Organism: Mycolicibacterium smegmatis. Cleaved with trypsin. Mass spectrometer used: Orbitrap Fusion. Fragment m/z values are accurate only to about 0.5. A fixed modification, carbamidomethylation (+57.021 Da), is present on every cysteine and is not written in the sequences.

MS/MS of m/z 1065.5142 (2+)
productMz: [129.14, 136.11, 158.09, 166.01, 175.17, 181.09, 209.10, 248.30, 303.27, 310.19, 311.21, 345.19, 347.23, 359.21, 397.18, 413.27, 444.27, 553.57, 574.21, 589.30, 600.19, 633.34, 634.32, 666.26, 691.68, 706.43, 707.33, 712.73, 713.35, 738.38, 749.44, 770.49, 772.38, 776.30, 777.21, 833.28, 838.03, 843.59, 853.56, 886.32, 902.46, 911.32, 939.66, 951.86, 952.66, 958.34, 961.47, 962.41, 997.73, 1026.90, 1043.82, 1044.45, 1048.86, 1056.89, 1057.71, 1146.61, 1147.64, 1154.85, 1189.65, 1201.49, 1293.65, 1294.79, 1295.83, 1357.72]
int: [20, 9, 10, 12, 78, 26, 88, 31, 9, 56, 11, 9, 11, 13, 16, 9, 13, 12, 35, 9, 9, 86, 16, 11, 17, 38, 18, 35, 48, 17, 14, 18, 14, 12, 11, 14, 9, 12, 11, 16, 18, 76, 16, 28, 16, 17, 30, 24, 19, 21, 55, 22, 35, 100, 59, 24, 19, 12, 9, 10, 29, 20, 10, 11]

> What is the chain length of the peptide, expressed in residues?
The peptide is 19 residues long.

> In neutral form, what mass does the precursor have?
(m/z − 1.00728) × 2 = 2129.014 Da.

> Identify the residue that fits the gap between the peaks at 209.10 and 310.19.
Taking the difference yields 101.09, in agreement with threonine (T), residue mass 101.05.

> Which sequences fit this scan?
HATPIADYDELRDATNTAR
Est. probability: 0.99

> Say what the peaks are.
136.11: imm Y
158.09: y1-17
175.17: y1
181.09: a2
209.10: b2
310.19: b3
347.23: y3
444.27: y4-17
574.21: y10^2
633.34: y6
634.32: y6 isotope
706.43: b7
707.33: b7 isotope
712.73: y12^2
749.44: b13^2
770.49: y13^2
911.32: y16^2
961.47: y17^2
1056.89: parent-18^2
1146.61: y10
1147.64: y10 isotope

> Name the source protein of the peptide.
Short chain dehydrogenase (MSMEG_1114, A0QRH0), residues 193 to 211.

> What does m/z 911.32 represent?
At m/z 911.32 the ion is y16^2, which denotes the last 16 residues (PIADYDELRDATNTAR), charge 2+.

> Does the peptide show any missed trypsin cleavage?
It contains 1, located after R12.